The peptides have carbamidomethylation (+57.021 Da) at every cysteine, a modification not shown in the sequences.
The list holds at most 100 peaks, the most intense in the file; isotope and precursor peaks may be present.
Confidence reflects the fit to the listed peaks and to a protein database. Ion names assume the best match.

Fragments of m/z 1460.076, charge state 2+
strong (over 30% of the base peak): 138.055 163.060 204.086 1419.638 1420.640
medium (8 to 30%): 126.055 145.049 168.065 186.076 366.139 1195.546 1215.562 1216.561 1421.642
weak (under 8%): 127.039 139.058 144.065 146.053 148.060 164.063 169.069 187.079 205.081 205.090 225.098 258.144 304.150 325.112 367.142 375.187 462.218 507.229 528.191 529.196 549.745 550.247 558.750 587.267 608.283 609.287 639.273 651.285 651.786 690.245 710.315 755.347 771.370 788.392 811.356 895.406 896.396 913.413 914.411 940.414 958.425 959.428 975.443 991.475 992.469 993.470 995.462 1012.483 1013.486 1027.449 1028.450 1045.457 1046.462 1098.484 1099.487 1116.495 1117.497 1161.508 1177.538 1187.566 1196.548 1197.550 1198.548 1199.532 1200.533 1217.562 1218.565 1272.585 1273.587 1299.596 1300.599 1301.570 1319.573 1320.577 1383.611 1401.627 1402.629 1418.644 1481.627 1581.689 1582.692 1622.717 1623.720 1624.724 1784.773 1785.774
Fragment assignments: ox HexNAc fragment 138.055, ox HexNAc fragment isotope 139.058, ox HexNAc fragment 144.065, y1 148.060, ox HexNAc-2H2O 168.065, ox HexNAc-2H2O isotope 169.069, ox HexNAc-H2O 186.076, ox HexNAc-H2O isotope 187.079, ox HexNAc 204.086, y2 205.081, ox HexNAc isotope 205.090, b2 225.098, int SAV 258.144, y3 304.150, ox HexHexNAc 366.139, ox HexHexNAc isotope 367.142, y4 375.187, y5 462.218, b5 507.229, ox Hex2HexNAc 528.191, ox Hex2HexNAc isotope 529.196, Y1^2+ 710.315, b9 913.413, b9 isotope 914.411, y10 992.469, y10 isotope 993.470, b10 1012.483, b10 isotope 1013.486, Y0 1216.561, Y0 isotope 1217.562, Y0 2nd isotope 1218.565, Y1 1419.638, Y1 isotope 1420.640, Y1 2nd isotope 1421.642, Y2 1622.717, Y2 isotope 1623.720, Y2 2nd isotope 1624.724, Y3 1784.773, Y3 isotope 1785.774
Candidate: SHPN(HexNAc2Hex8)ATFSAVGE 0.90
Mods: an N-glycan of composition HexNAc2Hex8 on N4 | Chemical formula: C116H183N17O69 | Share of listed intensity explained: 67% | Bond coverage: 7 of 11 | Order not shown by the fragments: S1-H2, P3-A5, T6-F7

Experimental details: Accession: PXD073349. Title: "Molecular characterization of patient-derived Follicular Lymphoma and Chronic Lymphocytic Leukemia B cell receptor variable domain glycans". Sampled organism(s): Homo sapiens. The study characterises N-glycans occupying variable domain glycosylation sites of B cell receptors from patient-derived follicular lymphoma tumours, with chronic lymphocytic leukemia B cell clones as comparators. Immunoglobulins (IgG and IgM BCRs) were separated on gels and bands were digested and analysed by glycopeptide LC-MS; molecular dynamics relates glycan processing to site accessibility. Gel bands reduced (DTT), alkylated (iodoacetamide), in-gel trypsin digestion, optionally followed by endo Glu-C; C18 nanoHPLC (50 cm) coupled to Orbitrap Exploris 480, DDA Top20 HCD with HexNAc oxonium (204.087) triggered stepped-energy MS2. Conditions of this sample: material: B cell receptor immunoglobulin (gel band); isotype: IgM. Proteins were subjected to digestion with Glu-C. Data were collected on Orbitrap Exploris 480.